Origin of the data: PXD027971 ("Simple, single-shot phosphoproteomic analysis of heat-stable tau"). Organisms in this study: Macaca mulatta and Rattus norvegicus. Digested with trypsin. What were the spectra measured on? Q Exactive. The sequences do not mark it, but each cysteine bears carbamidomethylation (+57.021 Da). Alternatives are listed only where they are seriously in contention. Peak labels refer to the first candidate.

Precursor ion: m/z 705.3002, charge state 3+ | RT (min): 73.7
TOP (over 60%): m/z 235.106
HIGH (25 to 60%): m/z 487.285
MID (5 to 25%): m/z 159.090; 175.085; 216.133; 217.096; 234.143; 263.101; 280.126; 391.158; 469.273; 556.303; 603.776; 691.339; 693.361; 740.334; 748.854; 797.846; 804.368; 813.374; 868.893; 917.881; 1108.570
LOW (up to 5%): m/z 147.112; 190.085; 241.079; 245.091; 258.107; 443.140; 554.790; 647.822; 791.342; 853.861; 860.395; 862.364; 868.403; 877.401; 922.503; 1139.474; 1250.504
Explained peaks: 147.112 -> y1 +K, 234.143 -> y2 +S, 487.285 -> y5 +PGV, 791.342 -> y7 +HS(+79.97), 603.776 -> y11++, 740.334 -> y13++ +SW, 797.846 -> y14++ +D, 862.364 -> y15++ +E, 263.101 -> b2 +DF, 391.158 -> b3 +Q, 216.133 -> y2-H2O, 469.273 -> y5-H2O, 556.303 -> y6-H3PO4, 693.361 -> y7-H3PO4, 922.503 -> y9-H3PO4, 1108.570 -> y11-H3PO4, 554.790 -> y11-H3PO4++, 647.822 -> y12-H3PO4++, 691.339 -> y13-H3PO4++, 748.854 -> y14-H3PO4++, 813.374 -> y15-H3PO4++, 877.401 -> y16-H3PO4++, 917.881 -> y16-NH3++, 245.091 -> b2-H2O, 235.106 -> a2, 258.107 -> int. QE, 159.090 -> immonium W
Proposed peptide: DFQEDSWGETKHS(+79.97)PGVSK, near certain, 99%
Modified residues: phosphorylation on S13; Precursor error: -0.1 ppm; Intensity explained: 80%; Backbone bonds with an ion: 9 of 17; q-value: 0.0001; Observed mass: 2112.879 Da; Stretches of unproven order: D1-F2, S6-W7, G8-K11, H12-S13, P14-V16